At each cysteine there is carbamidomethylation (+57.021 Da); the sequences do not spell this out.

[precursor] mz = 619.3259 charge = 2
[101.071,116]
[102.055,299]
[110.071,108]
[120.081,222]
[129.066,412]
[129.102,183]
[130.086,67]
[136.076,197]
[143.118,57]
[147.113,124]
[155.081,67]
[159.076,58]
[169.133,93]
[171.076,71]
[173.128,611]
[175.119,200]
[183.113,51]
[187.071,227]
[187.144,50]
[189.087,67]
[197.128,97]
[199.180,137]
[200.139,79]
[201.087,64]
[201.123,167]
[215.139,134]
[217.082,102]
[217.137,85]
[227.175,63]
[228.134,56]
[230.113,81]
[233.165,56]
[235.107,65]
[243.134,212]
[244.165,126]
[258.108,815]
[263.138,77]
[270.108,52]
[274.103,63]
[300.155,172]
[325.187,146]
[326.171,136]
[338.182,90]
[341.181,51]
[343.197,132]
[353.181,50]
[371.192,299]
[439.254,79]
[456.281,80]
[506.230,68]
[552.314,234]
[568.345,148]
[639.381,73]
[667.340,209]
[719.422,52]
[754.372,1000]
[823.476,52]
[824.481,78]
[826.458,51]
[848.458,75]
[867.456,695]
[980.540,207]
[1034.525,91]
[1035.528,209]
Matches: {"AGELLSDTIYR": 0.99}
Modifications: none; Chemical formula: C54H88N14O19; Monoisotopic mass: 1236.6350 Da; Intensity explained: 70%; Protein match: Nebulin (NEB, P20929); Protein's organism: Homo sapiens
Ion assignments: 101.071 a2, 102.055 immonium E, 129.066 b2, 136.076 immonium Y, 159.076 int. GE-CO, 173.128 int. LS-CO, 175.119 y1, 183.113 int. LS-H2O, 187.071 int. GE, 187.144 int. TI-CO, 189.087 int. DT-CO, 197.128 int. TI-H2O, 199.180 int. LL-CO, 201.123 int. LS, 215.139 int. TI, 217.082 int. DT, 227.175 int. LL, 230.113 a3, 243.134 int. EL, 258.108 b3, 300.155 int. GEL, 338.182 y2, 343.197 a4, 353.181 b4-H2O, 371.192 b4, 552.314 y4, 667.340 y5, 754.372 y6, 867.456 y7, 980.540 y8

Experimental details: The specimen is from Homo sapiens. Sample conditions: method: strong cation exchange fractionation; extract: strong cation exchange peptide fraction; fraction: SCX fraction 4. Digestion: trypsin. Which fragmentation method? HCD.